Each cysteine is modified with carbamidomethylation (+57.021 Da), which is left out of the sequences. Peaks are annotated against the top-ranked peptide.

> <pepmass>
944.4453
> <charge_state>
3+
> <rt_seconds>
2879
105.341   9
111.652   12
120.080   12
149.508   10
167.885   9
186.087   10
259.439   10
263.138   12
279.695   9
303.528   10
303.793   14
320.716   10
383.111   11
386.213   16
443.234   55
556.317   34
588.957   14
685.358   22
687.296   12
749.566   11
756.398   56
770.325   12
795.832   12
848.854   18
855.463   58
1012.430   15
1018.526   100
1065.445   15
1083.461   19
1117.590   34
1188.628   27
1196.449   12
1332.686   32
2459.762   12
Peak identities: y3 +PNR at 386.213; y4 +G at 443.234; y5 +I at 556.317; y6 +E at 685.358; y7 +A at 756.398; y8 +V at 855.463; y9 +Y at 1018.526; y10 +V at 1117.590; y11 +A at 1188.628; y13 +GS at 1332.686; b9 at 1012.430; b10 +A at 1083.461; b17-18^2 at 848.854; int(QG) at 186.087; int(VY) at 263.138; immonium F at 120.080
Possible identities: {"EGFTEPHDVASNSQGSAVYVAEIGPNR": "90%"}
PTMs: none | Theoretical neutral mass: 2830.3158 Da | Error: -0.6 ppm | Matched intensity: 72% | Measured neutral mass: 2830.314 Da | Residues the ladder does not order: E1-V9, S11-Q14, G15-S16, P25-R27

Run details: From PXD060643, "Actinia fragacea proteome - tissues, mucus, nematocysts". Sample: Actinia fragacea. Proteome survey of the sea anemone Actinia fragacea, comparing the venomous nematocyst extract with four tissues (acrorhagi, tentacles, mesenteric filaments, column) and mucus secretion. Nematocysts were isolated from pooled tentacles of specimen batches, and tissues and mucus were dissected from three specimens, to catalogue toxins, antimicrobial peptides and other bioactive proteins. Recorded for this sample: extract: SDT buffer protein extract, trypsin digest. The enzyme used for digestion was trypsin. Tandem mass spectra were obtained on Q Exactive HF.